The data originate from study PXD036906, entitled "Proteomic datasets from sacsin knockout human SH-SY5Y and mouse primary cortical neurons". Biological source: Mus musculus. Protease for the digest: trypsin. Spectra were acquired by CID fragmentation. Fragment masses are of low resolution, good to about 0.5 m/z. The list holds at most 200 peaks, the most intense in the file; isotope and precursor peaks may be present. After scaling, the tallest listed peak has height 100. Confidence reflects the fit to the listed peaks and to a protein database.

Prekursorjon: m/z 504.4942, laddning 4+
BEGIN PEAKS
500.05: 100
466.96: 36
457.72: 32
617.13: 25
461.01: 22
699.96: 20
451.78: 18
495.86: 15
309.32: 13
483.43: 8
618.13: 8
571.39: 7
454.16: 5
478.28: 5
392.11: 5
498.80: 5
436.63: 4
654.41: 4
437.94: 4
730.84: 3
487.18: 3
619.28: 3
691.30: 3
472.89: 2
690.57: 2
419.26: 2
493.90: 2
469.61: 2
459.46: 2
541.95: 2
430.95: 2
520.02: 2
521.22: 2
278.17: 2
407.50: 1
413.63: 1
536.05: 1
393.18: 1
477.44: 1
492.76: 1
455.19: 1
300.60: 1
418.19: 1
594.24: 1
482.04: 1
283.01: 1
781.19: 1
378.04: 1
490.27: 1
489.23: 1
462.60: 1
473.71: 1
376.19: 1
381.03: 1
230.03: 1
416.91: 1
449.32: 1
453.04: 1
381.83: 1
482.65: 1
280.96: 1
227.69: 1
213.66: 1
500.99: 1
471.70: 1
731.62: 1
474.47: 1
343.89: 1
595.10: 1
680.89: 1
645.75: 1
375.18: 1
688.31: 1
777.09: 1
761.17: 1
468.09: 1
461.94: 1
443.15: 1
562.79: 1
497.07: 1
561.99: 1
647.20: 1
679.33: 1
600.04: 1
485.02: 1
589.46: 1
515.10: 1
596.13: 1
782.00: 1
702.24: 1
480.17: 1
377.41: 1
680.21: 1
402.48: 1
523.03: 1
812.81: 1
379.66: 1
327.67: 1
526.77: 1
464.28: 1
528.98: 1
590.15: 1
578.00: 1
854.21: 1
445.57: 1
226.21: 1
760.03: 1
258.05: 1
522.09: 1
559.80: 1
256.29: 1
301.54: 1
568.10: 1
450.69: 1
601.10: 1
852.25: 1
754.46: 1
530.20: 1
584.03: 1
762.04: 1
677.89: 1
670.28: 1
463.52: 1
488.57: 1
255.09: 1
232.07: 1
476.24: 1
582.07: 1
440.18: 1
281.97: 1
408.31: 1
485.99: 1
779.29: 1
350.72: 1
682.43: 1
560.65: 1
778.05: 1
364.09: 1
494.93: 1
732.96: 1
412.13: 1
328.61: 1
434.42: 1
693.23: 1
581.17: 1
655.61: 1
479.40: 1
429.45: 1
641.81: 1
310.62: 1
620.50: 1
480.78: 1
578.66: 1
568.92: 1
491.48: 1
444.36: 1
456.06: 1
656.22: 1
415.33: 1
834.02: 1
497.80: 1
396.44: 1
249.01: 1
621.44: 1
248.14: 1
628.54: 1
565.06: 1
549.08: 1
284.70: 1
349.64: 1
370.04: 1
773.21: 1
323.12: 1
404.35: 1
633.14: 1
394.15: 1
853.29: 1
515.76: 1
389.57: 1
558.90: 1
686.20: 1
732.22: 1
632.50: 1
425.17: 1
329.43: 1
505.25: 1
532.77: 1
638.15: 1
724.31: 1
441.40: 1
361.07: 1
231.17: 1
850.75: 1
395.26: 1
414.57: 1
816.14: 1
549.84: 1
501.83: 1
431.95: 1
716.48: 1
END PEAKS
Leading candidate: (+229.16)-SHTGERPFPC(+57.02)PQC(+57.02)GR
Confidence: 95%
Elemental formula: C81[13C]4H132N27[15N]O25S2
Calculated mass: 2013.9464 Da
Mass error: +0.6 ppm
Matched intensity: 55%
Species: Mus musculus
Stretches of unproven order: S1-H2, G4-F8, P9-C10, P11-Q12, C13-R15
Marked peaks: {"392.11": "y(3)", "617.13": "y(5)", "309.32": "y(5)²⁺", "437.94": "y(7)²⁺", "730.84": "y(12)²⁺", "454.16": "b(2)", "571.39": "b(8)²⁺", "699.96": "b(10)²⁺", "466.96": "b(10)³⁺", "461.01": "b(10)-H2O³⁺", "500.05": "p-H2O⁴⁺", "393.18": "y(3)+i", "455.19": "b(2)+i", "618.13": "y(5)+i"}